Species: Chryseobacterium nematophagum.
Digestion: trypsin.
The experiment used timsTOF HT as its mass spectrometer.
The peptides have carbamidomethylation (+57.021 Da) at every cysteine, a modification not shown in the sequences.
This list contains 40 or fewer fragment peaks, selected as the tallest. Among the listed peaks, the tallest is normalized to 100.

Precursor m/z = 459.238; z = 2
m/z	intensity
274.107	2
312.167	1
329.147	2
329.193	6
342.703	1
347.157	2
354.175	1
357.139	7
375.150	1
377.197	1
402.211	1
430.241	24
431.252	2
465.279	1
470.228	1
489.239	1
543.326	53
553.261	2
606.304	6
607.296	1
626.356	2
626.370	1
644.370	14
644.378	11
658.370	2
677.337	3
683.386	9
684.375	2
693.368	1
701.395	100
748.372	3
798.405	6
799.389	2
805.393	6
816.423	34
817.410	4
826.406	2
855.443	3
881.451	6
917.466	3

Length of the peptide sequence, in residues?
Number of residues: 9.

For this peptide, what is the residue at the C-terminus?
Arginine (R)

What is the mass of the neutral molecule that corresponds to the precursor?
Computed: 916.461 Da. Method: (m/z − 1.00728) × 2.

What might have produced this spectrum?
TDGTLTGPR, 0.99

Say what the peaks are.
329.193 y3, 430.241 y4, 543.326 y5, 644.370 y6, 701.395 y7, 816.423 y8, 274.107 b3, 375.150 b4, 312.167 y3-NH3, 683.386 y7-H2O, 684.375 y7-NH3, 798.405 y8-H2O, 799.389 y8-NH3, 357.139 b4-H2O, 470.228 b5-H2O, 347.157 a4, 917.466 precursor

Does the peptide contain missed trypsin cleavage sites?
No, none.

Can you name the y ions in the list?
y3, y4, y5, y6, y7 and y8.

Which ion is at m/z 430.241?
m/z 430.241, ion y4, the last 4 residues (TGPR), charge 1+.